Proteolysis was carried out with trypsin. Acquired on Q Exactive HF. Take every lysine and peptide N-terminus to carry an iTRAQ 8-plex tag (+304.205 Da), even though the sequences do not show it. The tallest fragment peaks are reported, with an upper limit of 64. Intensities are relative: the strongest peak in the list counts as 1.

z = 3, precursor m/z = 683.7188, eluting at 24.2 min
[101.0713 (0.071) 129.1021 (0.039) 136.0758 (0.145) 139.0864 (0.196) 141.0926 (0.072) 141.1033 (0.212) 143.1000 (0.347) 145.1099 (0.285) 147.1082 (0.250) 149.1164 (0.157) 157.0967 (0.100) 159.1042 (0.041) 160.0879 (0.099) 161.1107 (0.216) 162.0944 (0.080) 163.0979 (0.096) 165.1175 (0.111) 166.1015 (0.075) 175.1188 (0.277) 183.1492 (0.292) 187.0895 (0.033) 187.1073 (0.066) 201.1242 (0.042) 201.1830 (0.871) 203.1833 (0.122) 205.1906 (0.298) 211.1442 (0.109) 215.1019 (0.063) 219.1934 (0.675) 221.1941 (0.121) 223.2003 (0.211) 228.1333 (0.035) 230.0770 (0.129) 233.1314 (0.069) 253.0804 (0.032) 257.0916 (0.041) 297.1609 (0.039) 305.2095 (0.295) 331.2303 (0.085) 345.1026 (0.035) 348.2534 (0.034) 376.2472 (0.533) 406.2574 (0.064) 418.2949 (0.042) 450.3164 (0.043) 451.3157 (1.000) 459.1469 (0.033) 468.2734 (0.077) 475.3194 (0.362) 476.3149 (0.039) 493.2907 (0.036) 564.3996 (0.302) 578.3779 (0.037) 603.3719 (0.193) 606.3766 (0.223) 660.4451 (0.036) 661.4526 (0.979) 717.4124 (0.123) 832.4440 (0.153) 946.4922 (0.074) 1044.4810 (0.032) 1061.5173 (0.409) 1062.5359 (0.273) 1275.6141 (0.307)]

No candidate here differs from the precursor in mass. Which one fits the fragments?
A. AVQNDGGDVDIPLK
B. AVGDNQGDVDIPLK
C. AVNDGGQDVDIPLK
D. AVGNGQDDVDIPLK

Option A: AVQNDGGDVDIPLK. Matching b and y ions: 12 for A, 9 for B, 9 for C and 9 for D.

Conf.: confident
Peak identities:
101.0713 immonium Q
230.0770 internal-DGG
305.2095 cleaved tag
331.2303 y3++
345.1026 internal-DGGD
348.2534 a1+
376.2472 b1+
451.3157 y1+
475.3194 b2+
564.3996 y2+
603.3719 b3+
661.4526 y3+
717.4124 b4+
832.4440 b5+
946.4922 b7+
1044.4810 b8-NH3+
1061.5173 b8+
1275.6141 b10+